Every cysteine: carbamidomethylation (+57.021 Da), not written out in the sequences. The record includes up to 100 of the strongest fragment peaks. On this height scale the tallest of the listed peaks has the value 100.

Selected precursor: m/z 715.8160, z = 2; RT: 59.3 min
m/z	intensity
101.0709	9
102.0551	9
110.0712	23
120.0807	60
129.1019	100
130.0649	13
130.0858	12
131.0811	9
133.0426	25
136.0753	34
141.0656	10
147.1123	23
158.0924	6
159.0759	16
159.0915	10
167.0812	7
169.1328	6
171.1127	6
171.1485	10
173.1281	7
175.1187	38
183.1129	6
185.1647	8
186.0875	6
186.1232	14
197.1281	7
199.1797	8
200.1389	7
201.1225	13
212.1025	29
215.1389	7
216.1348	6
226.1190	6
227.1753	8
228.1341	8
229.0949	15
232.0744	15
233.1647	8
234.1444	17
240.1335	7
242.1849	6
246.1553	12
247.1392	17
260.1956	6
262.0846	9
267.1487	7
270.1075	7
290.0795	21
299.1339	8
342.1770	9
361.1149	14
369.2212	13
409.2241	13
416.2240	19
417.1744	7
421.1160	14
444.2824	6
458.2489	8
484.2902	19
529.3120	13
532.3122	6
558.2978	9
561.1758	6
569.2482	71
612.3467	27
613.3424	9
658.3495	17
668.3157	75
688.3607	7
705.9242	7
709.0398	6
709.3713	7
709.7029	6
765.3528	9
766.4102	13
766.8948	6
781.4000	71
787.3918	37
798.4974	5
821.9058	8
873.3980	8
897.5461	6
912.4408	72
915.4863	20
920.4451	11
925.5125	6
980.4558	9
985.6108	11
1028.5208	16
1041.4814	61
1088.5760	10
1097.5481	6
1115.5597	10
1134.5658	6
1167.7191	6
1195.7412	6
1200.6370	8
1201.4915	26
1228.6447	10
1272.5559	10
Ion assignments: 175.1187 y1 | 246.1553 y2 | 569.2482 y4 | 668.3157 y5 | 781.4000 y6 | 912.4408 y7 | 1041.4814 y8 | 1272.5559 y10 | 159.0759 b2 | 158.0924 y1-NH3 | 141.0656 b2-H2O | 212.1025 b3-H2O | 131.0811 a2 | 361.1149 int. ACE | 102.0551 Imm-E | 133.0426 Imm-C(cam) | 136.0753 Imm-Y
Top hit: ASACEMLVCYAR
Probability: 99%
Also possible: -
Mods: only the fixed ones; Elemental formula: C58H95N17O19S3; Bond coverage: 8 of 11; Neutral mass: 1429.617 Da
Likely co-fragmented peptide: VRLDQPGFDSLKEELGPSR [z=3] - 416.2240 y4 | 484.2902 b4 | 612.3467 b5 | 658.3495 y6 | 787.3918 y7 | 915.4863 y8

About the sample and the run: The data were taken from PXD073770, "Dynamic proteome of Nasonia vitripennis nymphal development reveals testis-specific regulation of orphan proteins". The origin of the sample is Nasonia vitripennis. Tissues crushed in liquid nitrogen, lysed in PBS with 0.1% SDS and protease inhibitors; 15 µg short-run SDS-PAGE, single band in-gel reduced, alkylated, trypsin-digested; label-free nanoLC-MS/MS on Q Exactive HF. The sample was digested using trypsin. Spectra from Q Exactive HF.